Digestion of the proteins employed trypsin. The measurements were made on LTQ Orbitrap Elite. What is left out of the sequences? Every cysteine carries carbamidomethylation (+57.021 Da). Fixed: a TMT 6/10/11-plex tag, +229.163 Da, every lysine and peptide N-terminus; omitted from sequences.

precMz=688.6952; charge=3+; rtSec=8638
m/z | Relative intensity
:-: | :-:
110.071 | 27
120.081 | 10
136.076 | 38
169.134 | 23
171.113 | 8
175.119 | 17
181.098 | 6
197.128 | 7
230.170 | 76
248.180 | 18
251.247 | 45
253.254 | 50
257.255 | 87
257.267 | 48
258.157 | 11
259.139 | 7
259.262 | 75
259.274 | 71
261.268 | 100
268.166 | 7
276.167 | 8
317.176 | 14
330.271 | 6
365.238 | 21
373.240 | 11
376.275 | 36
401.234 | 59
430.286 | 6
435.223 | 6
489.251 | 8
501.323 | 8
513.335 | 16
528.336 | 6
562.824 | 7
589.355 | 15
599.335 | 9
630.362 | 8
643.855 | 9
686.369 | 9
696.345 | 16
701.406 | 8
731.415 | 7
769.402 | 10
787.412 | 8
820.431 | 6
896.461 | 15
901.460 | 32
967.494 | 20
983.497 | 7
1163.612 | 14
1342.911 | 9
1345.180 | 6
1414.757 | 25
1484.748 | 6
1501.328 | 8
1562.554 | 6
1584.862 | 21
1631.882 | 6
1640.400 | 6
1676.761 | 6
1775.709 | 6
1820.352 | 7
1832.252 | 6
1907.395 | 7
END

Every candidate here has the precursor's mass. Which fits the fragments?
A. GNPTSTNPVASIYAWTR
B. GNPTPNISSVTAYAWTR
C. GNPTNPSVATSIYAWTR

A.

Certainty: high
Peaks accounted for:
y1+ 175.119
y2+ 276.167
y5+ 696.345
y7+ 896.461
y8+ 967.494
y10+ 1163.612
b2+ 401.234
b4+ 599.335
b5+ 686.369
b6+ 787.412
b7+ 901.460
y2-H2O+ 258.157
y2-NH3+ 259.139
b6-H2O+ 769.402
a2+ 373.240
int. PVA 268.166
int. ASIY 435.223
Y immonium 136.076
whole tag 230.170